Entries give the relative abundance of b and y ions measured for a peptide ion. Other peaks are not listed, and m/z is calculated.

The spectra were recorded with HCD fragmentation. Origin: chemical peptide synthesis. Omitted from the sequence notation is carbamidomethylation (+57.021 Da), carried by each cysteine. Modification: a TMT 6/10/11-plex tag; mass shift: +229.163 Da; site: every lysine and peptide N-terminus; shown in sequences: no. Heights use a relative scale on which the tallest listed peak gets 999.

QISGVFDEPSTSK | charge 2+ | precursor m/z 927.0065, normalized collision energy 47
1105.573  10 b8
976.530  60 b7
877.483  20 y6
861.503  20 b6
748.440  120 y5
714.435  80 b5
651.387  30 y4
615.366  240 b4
564.355  60 y3
558.345  180 b3
471.313  200 b2
463.308  130 y2
376.276  150 y1
358.229  999 b1

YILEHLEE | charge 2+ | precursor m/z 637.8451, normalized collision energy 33
885.503  150 b5
748.444  679 b4
619.402  110 b3
564.319  230 b7(2+)
527.246  40 y4
506.318  80 b2
499.797  210 b6(2+)
443.255  999 b5(2+)
393.234  40 b1
390.187  20 y3
277.103  20 y2
148.060  20 y1

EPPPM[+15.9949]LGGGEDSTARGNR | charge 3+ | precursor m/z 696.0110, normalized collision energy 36
1325.625  29 b11
1289.619  14 y13
1176.535  43 y12
1119.514  29 y11
956.457  43 b17(2+)
876.428  43 y8
864.410  342 y17(2+)
815.884  100 y16(2+)
797.406  100 b5
767.357  71 y15(2+)
761.401  143 y7
645.313  143 y13(2+)
588.771  100 y12(2+)
560.260  43 y11(2+)
553.318  29 b3
531.750  43 y10(2+)
503.239  14 y9(2+)
456.266  357 b2
438.718  171 y8(2+)
381.204  928 y7(2+)
359.213  999 b1
346.183  100 y3
337.688  29 y6(2+)
287.164  29 y5(2+)
175.119  200 y1